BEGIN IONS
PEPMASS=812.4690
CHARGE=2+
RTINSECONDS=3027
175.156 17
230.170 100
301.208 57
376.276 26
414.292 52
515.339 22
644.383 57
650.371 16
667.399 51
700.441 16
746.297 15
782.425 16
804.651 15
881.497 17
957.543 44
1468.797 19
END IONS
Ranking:
1) (+229.16)-AITEVVDQYK(+229.16) (0.99)
Calculated mass: 1622.9285 Da
Precursor mass error: -3.1 ppm
Backbone bonds with an ion: 8 of 9
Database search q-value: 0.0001
Species: Danio rerio
Order taken from the database: Q8-Y9
Peak annotations: y1 = 376.276, y3 = 667.399, y4 = 782.425, y5 = 881.497, b1 = 301.208, b2 = 414.292, b3 = 515.339, b4 = 644.383, b7 = 957.543, y3-NH3 = 650.371, tag ion = 230.170

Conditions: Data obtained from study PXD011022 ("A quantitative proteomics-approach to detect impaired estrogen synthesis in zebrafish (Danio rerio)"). Species: Danio rerio. Protease for the digest: trypsin. Mass spectrometer: Q Exactive.